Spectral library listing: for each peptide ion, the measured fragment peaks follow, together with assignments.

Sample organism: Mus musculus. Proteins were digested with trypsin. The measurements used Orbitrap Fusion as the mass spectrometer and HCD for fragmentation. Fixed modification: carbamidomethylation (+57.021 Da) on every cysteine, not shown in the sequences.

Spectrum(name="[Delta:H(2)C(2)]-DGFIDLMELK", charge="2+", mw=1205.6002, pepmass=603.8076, peaks=[(114.055,2,"a1"),(120.080,39,"imm. F"),(129.102,7,"y1-H2O"),(130.086,4,"y1-NH3"),(142.050,1,"b1"),(146.096,2),(147.112,11,"y1"),(153.066,3),(157.060,1),(171.076,43,"a2"),(199.071,100,"b2"),(201.123,4,"ID-CO internal"),(203.118,8),(215.140,1),(217.138,2,"LM-CO internal"),(229.119,13,"ID internal"),(231.114,2),(233.094,2,"ME-CO internal"),(233.165,3),(242.187,3,"y2-H2O"),(245.132,4,"LM internal"),(258.126,3),(260.197,21,"y2"),(261.091,15,"ME internal"),(285.088,1),(300.135,10),(315.138,3),(318.146,21,"a3"),(328.131,2,"b3-H2O"),(342.203,10,"IDL internal"),(346.141,18,"b3"),(358.162,2),(360.160,10,"DLM internal"),(371.230,14,"y3-H2O"),(374.176,9,"LME internal"),(376.186,4,"FID internal"),(379.236,1),(389.241,10,"y3"),(397.248,1),(402.171,1),(445.255,1),(459.230,3,"b4"),(461.209,2),(471.229,3),(473.242,2,"IDLM internal"),(487.260,2,"LMEL internal"),(489.204,16,"DLME internal"),(513.201,1),(520.281,11,"y4"),(556.255,2),(574.264,7),(584.300,1),(633.365,14,"y5"),(635.359,1),(731.364,1,"y6-NH3"),(748.391,28,"y6"),(861.475,21,"y7"),(1008.540,3,"y8")])
Estimated confidence: 0.85

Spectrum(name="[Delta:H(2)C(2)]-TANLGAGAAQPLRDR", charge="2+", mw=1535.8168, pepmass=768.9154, peaks=[(129.102,2),(136.076,1),(155.082,2),(171.113,5,"a2"),(173.453,2),(175.119,19,"y1"),(199.108,8,"b2"),(200.139,1,"NL-CO internal"),(228.135,1,"NL internal"),(269.126,11),(285.157,1,"a3"),(290.148,3,"y2"),(313.153,19,"b3"),(314.151,3),(354.215,2),(378.180,1),(382.213,3),(398.243,2,"a4"),(422.210,1),(426.237,2,"b4"),(429.225,1,"y3-NH3"),(435.203,1),(439.232,4),(460.243,3),(466.236,2,"b5-NH3"),(467.233,1),(482.276,1,"PLRD internal"),(483.262,3,"b5"),(492.273,2,"y9++"),(510.271,2),(537.274,1,"b6-NH3"),(554.306,1),(556.305,3,"y11++"),(556.816,1),(567.297,2),(594.290,1,"b7-NH3"),(611.318,2,"b7"),(612.848,3,"y12++"),(638.353,2),(639.361,9,"y5-NH3"),(648.341,1),(656.383,3,"y5"),(661.354,1,"y13-NH3++"),(669.868,3,"y13++"),(675.347,1),(682.360,2,"b8"),(696.876,1,"y14-NH3++"),(705.389,18,"y14++"),(716.369,2),(730.384,1),(737.905,2),(738.400,5),(739.383,1),(746.676,1),(746.911,100),(750.387,1),(751.385,1),(759.910,3,"p-H2O++"),(760.407,3,"p-NH3++"),(761.388,1),(788.434,1),(801.359,1),(809.430,2),(838.461,4,"y7-NH3"),(855.469,2),(880.473,1),(898.502,2),(901.505,1),(909.495,2,"y8-NH3"),(923.516,2),(937.497,3),(938.488,1),(955.495,2),(965.525,1,"y9-H2O"),(966.519,8,"y9-NH3"),(983.548,2,"y9"),(1030.556,1),(1037.562,4,"y10-NH3"),(1051.573,3),(1052.562,1),(1054.583,1,"y10"),(1069.588,2),(1093.591,3,"y11-H2O"),(1094.585,13,"y11-NH3"),(1101.599,1),(1111.605,5,"y11"),(1158.625,3),(1164.638,1),(1207.658,3,"y12-NH3"),(1235.657,1),(1290.735,1),(1318.698,5),(1321.720,2,"y13-NH3"),(1336.722,2),(1362.728,5,"b14"),(1380.752,2),(1381.713,1)])
Estimated confidence: 0.85